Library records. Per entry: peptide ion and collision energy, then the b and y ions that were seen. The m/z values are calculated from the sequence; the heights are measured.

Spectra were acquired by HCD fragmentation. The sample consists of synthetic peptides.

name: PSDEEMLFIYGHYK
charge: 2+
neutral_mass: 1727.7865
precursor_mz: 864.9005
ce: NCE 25
ms2:
  185.092: 14  # b2+
  300.119: 29  # b3+
  310.176: 28  # y2+
  429.162: 20  # b4+
  447.235: 14  # y3+
  504.257: 42  # y4+
  558.204: 47  # b5+
  667.320: 52  # y5+
  689.245: 47  # b6+
  710.316: 16  # b12++
  780.404: 29  # y6+
  802.329: 50  # b7+
  816.374: 14  # y13++
  927.472: 100  # y7+
  949.397: 35  # b8+
  1040.556: 47  # y8+
  1062.481: 13  # b9+
  1171.597: 40  # y9+
  1300.639: 27  # y10+

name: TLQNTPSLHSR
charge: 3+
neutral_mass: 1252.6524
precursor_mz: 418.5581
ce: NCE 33
ms2:
  175.119: 40  # y1+
  200.109: 10  # y3++
  215.139: 22  # b2+
  256.651: 4  # y4++
  262.151: 23  # y2+
  300.167: 12  # y5++
  348.693: 53  # y6++
  399.210: 46  # y3+
  399.217: 46  # y7++
  456.238: 3  # y8++
  457.241: 5  # b4+
  512.294: 15  # y4+
  520.268: 3  # y9++
  540.278: 2  # b10++
  558.288: 10  # b5+
  599.326: 31  # y5+
  696.379: 100  # y6+
  797.426: 16  # y7+
  911.469: 7  # y8+

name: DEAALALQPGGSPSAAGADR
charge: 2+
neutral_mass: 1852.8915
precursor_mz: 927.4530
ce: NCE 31
ms2:
  175.119: 5  # y1+
  245.077: 2  # b2+
  316.114: 9  # b3+
  387.151: 14  # b4+
  418.204: 2  # y4+
  489.242: 2  # y5+
  500.235: 16  # b5+
  521.749: 3  # y12++
  571.272: 22  # b6+
  684.356: 9  # b7+
  744.363: 7  # y8+
  812.415: 3  # b8+
  831.396: 1  # y9+
  888.417: 4  # y10+
  945.438: 6  # y11+
  1042.491: 100  # y12+
  1170.550: 19  # y13+
  1283.634: 13  # y14+
  1354.671: 10  # y15+

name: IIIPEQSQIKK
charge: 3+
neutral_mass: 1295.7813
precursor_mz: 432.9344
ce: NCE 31
ms2:
  147.113: 16  # y1+
  227.175: 26  # b2+
  275.208: 3  # y2+
  388.292: 1  # y3+
  430.745: 2  # y7++
  479.272: 100  # y8++
  535.814: 25  # y9++
  592.356: 2  # y10++
  603.382: 4  # y5+
  731.441: 10  # y6+
  860.484: 11  # y7+
  957.536: 14  # y8+

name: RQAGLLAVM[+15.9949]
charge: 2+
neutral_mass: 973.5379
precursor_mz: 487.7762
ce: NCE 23
ms2:
  166.053: 89  # y1+
  265.122: 45  # y2+
  285.167: 1  # b2+
  320.200: 2  # b6++
  336.159: 15  # y3+
  355.719: 18  # b7++
  405.253: 8  # b8++
  413.226: 1  # b4+
  449.243: 6  # y4+
  526.310: 10  # b5+
  562.327: 1  # y5+
  619.348: 1  # y6+
  639.394: 31  # b6+
  690.385: 1  # y7+
  710.431: 76  # b7+
  809.499: 100  # b8+

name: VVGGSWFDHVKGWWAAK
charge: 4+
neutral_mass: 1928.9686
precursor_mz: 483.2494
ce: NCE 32
ms2:
  147.113: 24  # y1+
  159.094: 57  # immonium W
  199.144: 32  # b2+
  218.150: 22  # y2+
  256.166: 1  # b3+
  289.187: 17  # y3+
  400.219: 2  # b5+
  423.735: 4  # y7++
  448.900: 1  # y11+++
  473.269: 4  # y8++
  475.266: 16  # y4+
  510.926: 11  # y12+++
  539.937: 11  # y13+++
  541.798: 31  # y9++
  547.937: 1  # b14+++
  558.944: 4  # y14+++
  577.951: 7  # y15+++
  599.312: 28  # y10++
  610.974: 1  # y16+++
  661.346: 4  # y5+
  672.846: 100  # y11++
  718.367: 28  # y6+
  728.362: 1  # b13++
  765.886: 46  # y12++
  809.402: 18  # y13++
  837.912: 13  # y14++
  846.462: 22  # y7+
  866.423: 37  # y15++
  945.531: 10  # y8+
  1082.589: 5  # y9+
  1197.616: 4  # y10+
  1344.685: 1  # y11+

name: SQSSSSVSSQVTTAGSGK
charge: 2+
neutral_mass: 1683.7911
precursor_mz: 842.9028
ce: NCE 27
ms2:
  204.134: 6  # y2+
  216.098: 35  # b2+
  291.166: 4  # y3+
  303.130: 13  # b3+
  348.188: 28  # y4+
  390.162: 11  # b4+
  419.225: 15  # y5+
  477.194: 5  # b5+
  520.273: 20  # y6+
  564.226: 5  # b6+
  621.320: 30  # y7+
  663.294: 6  # b7+
  720.389: 15  # y8+
  735.358: 4  # y16++
  750.326: 7  # b8+
  848.447: 12  # y9+
  935.479: 33  # y10+
  1022.511: 100  # y11+
  1064.485: 5  # b11+
  1121.580: 27  # y12+
  1165.533: 4  # b12+
  1208.612: 29  # y13+
  1295.644: 24  # y14+
  1382.676: 23  # y15+
  1469.708: 17  # y16+

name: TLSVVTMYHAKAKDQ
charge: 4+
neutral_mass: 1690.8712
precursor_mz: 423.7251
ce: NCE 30
ms2:
  147.076: 30  # y1+
  215.139: 43  # b2+
  262.103: 20  # y2+
  302.171: 24  # b3+
  390.198: 9  # y3+
  398.197: 5  # y10+++
  399.217: 53  # y7++
  401.239: 13  # b4+
  461.235: 16  # y4+
  480.749: 75  # y8++
  500.308: 4  # b5+
  546.269: 58  # y9++
  589.330: 20  # y5+
  596.793: 100  # y10++
  646.327: 36  # y11++
  660.367: 46  # y6+
  695.861: 3  # y12++
  797.426: 24  # y7+
  960.490: 12  # y8+

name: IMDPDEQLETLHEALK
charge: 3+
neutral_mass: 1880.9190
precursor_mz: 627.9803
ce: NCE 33
ms2:
  147.113: 27  # y1+
  245.132: 33  # b2+
  260.197: 17  # y2+
  299.171: 2  # y5++
  331.234: 20  # y3+
  355.713: 1  # y6++
  360.159: 27  # b3+
  406.237: 3  # y7++
  460.277: 22  # y4+
  470.759: 2  # y8++
  527.301: 3  # y9++
  572.238: 1  # b5+
  591.330: 3  # y10++
  597.336: 32  # y5+
  655.851: 11  # y11++
  701.281: 2  # b6+
  710.420: 14  # y6+
  713.365: 13  # y12++
  761.891: 100  # y13++
  811.467: 32  # y7+
  819.404: 31  # y14++
  829.340: 5  # b7+
  884.925: 9  # y15++
  940.510: 44  # y8+
  1053.594: 34  # y9+
  1181.652: 14  # y10+
  1310.695: 8  # y11+
  1425.722: 7  # y12+
  1522.775: 2  # y13+

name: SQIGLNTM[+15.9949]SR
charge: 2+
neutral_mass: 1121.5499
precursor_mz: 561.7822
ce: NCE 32
ms2:
  175.119: 3  # y1+
  216.098: 100  # b2+
  262.151: 3  # y2+
  329.182: 7  # b3+
  369.184: 3  # y6++
  386.203: 3  # b4+
  409.186: 2  # y3+
  454.237: 3  # y8++
  499.287: 1  # b5+
  510.234: 7  # y4+
  624.277: 20  # y5+
  737.361: 11  # y6+
  794.383: 68  # y7+
  907.467: 42  # y8+

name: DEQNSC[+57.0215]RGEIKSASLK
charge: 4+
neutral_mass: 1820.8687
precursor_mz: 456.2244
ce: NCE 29
ms2:
  147.113: 60  # y1+
  245.077: 49  # b2+
  260.197: 6  # y2+
  317.200: 8  # y6++
  347.229: 5  # y3+
  373.135: 5  # b3+
  373.742: 38  # y7++
  416.896: 9  # y11+++
  445.906: 35  # y12+++
  466.774: 9  # y9++
  483.921: 98  # y13+++
  505.298: 42  # y5+
  526.607: 100  # y14+++
  624.840: 7  # y11++
  633.393: 11  # y6+
  668.356: 26  # y12++
  725.378: 20  # y13++

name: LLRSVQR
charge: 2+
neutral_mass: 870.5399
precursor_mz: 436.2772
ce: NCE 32
ms2:
  175.119: 100  # y1+
  227.175: 17  # b2+
  303.178: 8  # y2+
  323.193: 12  # y5++
  349.221: 3  # b6++
  379.735: 17  # y6++
  383.277: 14  # b3+
  402.246: 6  # y3+
  470.309: 8  # b4+
  489.278: 59  # y4+
  569.377: 36  # b5+
  697.436: 70  # b6+